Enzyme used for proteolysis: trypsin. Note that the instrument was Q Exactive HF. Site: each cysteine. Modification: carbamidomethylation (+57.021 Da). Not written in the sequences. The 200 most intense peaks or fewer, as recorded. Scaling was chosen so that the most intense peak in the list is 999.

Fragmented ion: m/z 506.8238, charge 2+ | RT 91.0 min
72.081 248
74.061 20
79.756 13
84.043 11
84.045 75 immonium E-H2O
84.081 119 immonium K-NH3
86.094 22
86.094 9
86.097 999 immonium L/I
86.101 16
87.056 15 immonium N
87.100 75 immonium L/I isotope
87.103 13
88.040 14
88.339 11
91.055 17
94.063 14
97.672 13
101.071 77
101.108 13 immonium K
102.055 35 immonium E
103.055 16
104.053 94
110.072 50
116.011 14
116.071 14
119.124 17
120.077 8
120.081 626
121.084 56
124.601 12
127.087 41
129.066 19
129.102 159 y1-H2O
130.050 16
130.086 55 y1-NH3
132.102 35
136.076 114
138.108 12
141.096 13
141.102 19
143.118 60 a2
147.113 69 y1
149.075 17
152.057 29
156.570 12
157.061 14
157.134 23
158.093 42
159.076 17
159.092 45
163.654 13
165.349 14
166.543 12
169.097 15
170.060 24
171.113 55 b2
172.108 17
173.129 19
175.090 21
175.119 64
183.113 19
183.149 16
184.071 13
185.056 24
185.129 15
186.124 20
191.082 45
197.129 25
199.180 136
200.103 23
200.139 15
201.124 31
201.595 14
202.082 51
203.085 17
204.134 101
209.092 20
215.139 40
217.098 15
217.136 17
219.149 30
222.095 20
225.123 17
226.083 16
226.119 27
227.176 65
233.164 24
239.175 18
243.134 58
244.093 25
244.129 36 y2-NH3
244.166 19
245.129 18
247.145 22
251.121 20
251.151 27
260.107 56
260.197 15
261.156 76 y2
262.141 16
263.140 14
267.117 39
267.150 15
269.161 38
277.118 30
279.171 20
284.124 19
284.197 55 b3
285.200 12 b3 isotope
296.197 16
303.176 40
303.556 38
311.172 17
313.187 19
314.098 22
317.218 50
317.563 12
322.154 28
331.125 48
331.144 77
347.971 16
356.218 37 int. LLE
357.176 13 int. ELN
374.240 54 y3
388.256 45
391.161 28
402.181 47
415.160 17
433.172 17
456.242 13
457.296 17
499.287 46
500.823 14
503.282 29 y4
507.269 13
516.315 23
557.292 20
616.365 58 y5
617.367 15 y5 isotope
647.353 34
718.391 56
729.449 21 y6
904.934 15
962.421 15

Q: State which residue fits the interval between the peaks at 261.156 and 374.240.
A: The difference is 113.084, which corresponds to leucine or isoleucine (L/I), residue mass 113.084.

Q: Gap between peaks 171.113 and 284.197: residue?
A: The two peaks differ by 113.084; this matches leucine or isoleucine (L/I), residue mass 113.084.

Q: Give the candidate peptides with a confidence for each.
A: LGLLLELNK
P(correct): 99%

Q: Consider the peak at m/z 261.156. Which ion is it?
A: The peak at m/z 261.156 is the ion y2, which here means the last 2 residues (NK), charge 1+.

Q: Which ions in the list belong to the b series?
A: b2 and b3.